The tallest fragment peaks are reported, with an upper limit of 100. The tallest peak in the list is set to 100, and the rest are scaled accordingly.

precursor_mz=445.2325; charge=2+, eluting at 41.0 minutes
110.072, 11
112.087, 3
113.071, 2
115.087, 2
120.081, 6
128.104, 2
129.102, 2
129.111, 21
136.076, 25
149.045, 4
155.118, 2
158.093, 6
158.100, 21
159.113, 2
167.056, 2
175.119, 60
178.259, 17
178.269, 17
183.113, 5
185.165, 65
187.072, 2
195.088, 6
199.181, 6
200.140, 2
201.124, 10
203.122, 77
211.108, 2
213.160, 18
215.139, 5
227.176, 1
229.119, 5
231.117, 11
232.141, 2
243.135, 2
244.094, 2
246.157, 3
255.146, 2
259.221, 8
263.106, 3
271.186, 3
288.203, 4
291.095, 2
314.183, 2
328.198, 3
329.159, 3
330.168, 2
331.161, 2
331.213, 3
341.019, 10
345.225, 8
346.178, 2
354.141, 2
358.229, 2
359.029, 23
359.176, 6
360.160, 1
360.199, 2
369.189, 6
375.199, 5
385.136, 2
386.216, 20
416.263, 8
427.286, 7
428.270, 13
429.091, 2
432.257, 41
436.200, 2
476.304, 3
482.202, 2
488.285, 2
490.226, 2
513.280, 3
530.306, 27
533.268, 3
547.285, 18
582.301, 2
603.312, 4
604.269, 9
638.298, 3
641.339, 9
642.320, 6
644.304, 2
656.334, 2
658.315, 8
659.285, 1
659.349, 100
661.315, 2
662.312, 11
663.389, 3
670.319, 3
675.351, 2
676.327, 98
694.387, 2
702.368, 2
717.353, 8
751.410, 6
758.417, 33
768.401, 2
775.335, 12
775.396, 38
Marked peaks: 112.087 is R-NH3 immonium, 158.093 is y(1)-NH3, 175.119 is y(1), 203.122 is a(2), 231.117 is b(2), 288.203 is y(2), 328.198 is y(3)-NH3, 345.225 is y(3), 360.160 is b(3), 416.263 is y(4), 513.280 is y(5)-NH3, 530.306 is y(5), 641.339 is y(6)-H2O, 642.320 is y(6)-NH3, 659.349 is y(6), 758.417 is y(7)
Best hit: MVENAGIR, probability 99%
Modifications: none | Molecular formula: C36H64N12O12S | Precursor mass error: +1.9 ppm | Matched intensity: 34% | Backbone bonds with an ion: 7 of 7 | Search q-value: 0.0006 | Residues the ladder does not order: none

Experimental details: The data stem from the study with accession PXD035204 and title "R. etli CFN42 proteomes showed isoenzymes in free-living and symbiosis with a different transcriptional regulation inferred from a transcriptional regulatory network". organism=Rhizobium etli CFN 42. Recorded for this sample: strain: CFN42; material: free-living cells; setting: free-living culture; time: 6 h growth; medium: minimal medium with ammonium chloride and succinate. For digestion, trypsin was used. Recorded with HCD fragmentation (instrument: LTQ).